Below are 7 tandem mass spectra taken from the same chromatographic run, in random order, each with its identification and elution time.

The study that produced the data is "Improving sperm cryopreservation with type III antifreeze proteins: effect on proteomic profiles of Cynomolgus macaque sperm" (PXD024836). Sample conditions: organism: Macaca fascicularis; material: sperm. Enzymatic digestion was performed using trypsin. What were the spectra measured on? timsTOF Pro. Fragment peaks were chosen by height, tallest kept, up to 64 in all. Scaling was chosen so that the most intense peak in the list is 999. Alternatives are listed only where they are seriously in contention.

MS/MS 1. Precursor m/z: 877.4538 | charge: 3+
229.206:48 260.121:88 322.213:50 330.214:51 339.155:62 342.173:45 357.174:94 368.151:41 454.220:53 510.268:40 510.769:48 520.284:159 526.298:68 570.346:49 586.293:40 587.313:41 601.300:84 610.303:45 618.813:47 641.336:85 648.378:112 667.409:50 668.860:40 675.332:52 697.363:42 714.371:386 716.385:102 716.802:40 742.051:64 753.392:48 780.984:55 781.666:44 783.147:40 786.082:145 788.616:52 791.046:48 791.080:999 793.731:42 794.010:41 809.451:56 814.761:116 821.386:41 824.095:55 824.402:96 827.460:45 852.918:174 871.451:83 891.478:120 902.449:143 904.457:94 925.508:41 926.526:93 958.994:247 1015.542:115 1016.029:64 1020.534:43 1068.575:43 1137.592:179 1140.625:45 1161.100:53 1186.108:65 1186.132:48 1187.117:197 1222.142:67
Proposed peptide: TSAPPFILVGSNVQEAQGWKPLPGH, almost certain, 99%
What each peak is:
791.080,y22+++
714.371,b7
958.994,y18++
1137.592,y21++
852.918,y16++
520.284,y5
902.449,y17++
891.478,y8
814.761,y23+++
1015.542,y19++
648.378,y6
824.402,y15++
357.174,b4
926.526,b9
260.121,b3
601.300,b6
871.451,p-H2O+++
809.451,b8-H2O
454.220,b5
1161.100,b22++
667.409,int. PPFILV
510.769,y9++ isotope
1186.132,y22++
610.303,y11++
342.173,int. NVQ
827.460,b8
510.268,y9++
RT (min): 62.4

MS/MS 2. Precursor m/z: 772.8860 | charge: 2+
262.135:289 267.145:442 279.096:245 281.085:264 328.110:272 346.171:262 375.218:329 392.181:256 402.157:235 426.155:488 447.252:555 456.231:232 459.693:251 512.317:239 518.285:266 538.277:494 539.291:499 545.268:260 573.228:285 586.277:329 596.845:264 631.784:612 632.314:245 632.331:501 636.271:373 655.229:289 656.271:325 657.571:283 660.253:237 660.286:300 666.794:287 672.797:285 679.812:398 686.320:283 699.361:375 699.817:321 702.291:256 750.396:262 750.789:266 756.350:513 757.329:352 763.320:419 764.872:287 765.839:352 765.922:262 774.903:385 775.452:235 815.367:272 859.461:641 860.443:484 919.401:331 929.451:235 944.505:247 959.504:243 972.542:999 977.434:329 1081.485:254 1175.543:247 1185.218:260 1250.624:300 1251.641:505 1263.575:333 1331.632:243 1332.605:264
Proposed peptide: FFN(+0.98)YINLNAVSNK, almost certain, 98%
What each peak is:
972.542,y9
859.461,y8
447.252,y4
632.331,y6
267.145,a2
699.361,y12++
1250.624,y11
573.228,b4
686.320,b5
518.285,y5
392.181,int. N(+0.98)YI
1081.485,b9-NH3
RT (min): 55.6

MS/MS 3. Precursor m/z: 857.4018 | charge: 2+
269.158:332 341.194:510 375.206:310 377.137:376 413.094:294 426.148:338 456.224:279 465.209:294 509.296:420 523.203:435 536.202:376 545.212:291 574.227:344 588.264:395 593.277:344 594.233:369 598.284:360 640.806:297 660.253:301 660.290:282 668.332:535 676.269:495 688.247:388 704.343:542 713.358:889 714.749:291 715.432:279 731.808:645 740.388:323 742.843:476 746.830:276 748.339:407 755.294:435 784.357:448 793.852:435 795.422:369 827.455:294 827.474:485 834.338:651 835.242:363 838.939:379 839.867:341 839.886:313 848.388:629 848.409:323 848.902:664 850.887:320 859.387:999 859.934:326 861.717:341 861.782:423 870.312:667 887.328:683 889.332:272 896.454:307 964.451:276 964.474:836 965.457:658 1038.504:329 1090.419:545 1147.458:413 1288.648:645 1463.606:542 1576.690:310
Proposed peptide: C(+57.02)QHDFQAPYLLHGK, almost certain, 99%
What each peak is:
713.358,y12++
870.312,b7-NH3
848.902,p-NH3++
1288.648,y11
341.194,y3
827.474,y7
784.357,b13++
1147.458,b9
688.247,b5
574.227,b9++
426.148,b3
848.409,p-H2O++
660.253,a5
746.830,b12-H2O++
RT (min): 21.2

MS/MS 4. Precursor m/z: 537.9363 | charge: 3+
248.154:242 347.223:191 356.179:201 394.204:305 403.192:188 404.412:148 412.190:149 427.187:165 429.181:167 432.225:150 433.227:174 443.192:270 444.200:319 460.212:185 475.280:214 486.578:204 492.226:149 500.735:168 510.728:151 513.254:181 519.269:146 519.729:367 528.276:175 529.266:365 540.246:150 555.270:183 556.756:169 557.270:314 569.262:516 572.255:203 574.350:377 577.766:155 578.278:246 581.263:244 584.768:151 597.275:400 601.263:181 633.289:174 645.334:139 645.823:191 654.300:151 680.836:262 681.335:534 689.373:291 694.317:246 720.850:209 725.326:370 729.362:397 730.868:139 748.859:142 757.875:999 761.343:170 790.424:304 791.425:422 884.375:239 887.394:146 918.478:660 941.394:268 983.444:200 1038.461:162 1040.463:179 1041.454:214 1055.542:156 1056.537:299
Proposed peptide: PGPAAYHQTDVQVTK, almost certain, 99%
What each peak is:
757.875,y14++
918.478,y8
569.262,b11++
729.362,y13++
574.350,y5
519.729,b10++
444.200,int. QTDV
557.270,b6
394.204,b5
790.424,y7
689.373,y6
680.836,y12++
694.317,b7
248.154,y2
475.280,y4
720.850,y13-NH3++
486.578,y13+++
347.223,y3
403.192,int. PAAY
528.276,y9++
633.289,b12++
429.181,int. YHQ
1038.461,b10
1055.542,y9
510.728,b10-H2O++
540.246,int. PAAYH
519.269,y9-H2O++
748.859,y14-H2O++
645.334,y11++
RT (min): 11.5

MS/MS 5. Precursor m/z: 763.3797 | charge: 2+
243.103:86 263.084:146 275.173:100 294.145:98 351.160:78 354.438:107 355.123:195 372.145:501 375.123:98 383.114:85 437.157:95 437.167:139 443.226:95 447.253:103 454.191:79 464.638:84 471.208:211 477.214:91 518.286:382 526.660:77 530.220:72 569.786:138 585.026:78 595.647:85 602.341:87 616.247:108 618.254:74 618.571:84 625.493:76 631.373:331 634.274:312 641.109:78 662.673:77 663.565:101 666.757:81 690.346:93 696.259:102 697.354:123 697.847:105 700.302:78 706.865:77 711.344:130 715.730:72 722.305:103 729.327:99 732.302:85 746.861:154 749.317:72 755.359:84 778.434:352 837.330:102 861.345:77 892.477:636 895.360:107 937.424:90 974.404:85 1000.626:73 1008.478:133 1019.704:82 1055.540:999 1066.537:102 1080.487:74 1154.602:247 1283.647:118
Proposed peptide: NQEVYNFLATAGAK, almost certain, 99%
What each peak is:
1055.540,y10
892.477,y9
372.145,b3
518.286,y6
778.434,y8
631.373,y7
634.274,b5
1154.602,y11
471.208,b4
355.123,b3-NH3
1008.478,b8
697.354,y13-H2O++
1283.647,y12
697.847,y13-NH3++
447.253,y5
275.173,y3
243.103,b2
454.191,b4-NH3
RT (min): 75.1

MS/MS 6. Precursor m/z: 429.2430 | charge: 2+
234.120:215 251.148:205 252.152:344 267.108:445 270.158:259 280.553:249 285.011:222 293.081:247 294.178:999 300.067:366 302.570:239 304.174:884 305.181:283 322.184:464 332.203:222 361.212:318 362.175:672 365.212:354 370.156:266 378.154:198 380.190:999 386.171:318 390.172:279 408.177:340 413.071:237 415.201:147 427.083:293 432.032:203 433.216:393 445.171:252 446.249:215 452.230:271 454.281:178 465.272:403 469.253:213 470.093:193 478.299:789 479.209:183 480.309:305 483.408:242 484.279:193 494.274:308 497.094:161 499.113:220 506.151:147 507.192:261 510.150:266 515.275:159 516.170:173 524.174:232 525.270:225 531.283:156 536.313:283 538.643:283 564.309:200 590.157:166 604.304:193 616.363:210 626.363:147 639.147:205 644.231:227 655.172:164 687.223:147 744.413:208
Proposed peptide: LEHLAFK, highly likely, 85%
What each peak is:
294.178,y2
380.190,b3
478.299,y4
362.175,b3-H2O
365.212,y3
536.313,a5
564.309,b5
RT (min): 30.6

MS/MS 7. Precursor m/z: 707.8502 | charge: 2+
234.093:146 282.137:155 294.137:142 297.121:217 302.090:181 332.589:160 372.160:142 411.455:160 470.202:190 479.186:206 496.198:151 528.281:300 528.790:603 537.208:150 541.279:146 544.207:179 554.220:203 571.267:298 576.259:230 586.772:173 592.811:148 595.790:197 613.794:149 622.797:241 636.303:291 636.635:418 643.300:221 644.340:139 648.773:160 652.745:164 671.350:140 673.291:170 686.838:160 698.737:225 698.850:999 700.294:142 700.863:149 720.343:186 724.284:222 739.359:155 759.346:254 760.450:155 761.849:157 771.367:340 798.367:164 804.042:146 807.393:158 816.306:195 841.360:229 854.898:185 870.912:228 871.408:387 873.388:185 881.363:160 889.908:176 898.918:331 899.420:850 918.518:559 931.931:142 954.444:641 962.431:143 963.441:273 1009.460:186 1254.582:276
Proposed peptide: ETEHGTSVLQSVK, almost certain, 99%
What each peak is:
698.850,p-H2O++
954.444,b9
918.518,y9
841.360,b8
724.284,b7-H2O
479.186,b4-H2O
554.220,b5
760.450,y7
592.811,y11++
RT (min): 15.1